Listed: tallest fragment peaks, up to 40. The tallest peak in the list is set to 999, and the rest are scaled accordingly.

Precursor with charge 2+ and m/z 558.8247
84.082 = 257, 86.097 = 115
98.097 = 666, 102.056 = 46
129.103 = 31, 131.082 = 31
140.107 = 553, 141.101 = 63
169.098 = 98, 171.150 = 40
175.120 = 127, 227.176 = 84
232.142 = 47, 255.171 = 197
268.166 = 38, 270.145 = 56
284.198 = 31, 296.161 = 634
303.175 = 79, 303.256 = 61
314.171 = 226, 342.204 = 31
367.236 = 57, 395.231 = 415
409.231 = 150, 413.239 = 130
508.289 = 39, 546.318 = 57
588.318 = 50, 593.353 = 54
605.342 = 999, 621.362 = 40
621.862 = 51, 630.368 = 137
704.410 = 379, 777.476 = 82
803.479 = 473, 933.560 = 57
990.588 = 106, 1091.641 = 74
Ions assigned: 86.10 = imm. L/I | 102.06 = a1 | 175.12 = y1 | 232.14 = y2 | 284.20 = int(K(+56.03)V) | 296.16 = b2-H2O | 303.18 = y5^2+ | 314.17 = b2 | 395.23 = b3-H2O | 413.24 = b3 | 508.29 = y4 | 588.32 = y5-NH3 | 605.34 = y5 | 704.41 = y6 | 803.48 = y7
ID: EK(+56.03)VVPLYGR [highly likely, 90%]
Molecular formula: C52H85N13O14; Calculated monoisotopic mass: 1115.6339 Da; Error: +0.9 ppm; Matched intensity: 55%

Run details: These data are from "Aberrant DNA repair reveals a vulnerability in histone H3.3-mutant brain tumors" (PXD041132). Source organism: Homo sapiens. Recorded for this sample: strain: U2OS; material: cells (histone gel bands from total extract). Protease used: trypsin. For these measurements the instrument was Q Exactive HF and fragmentation was done by HCD.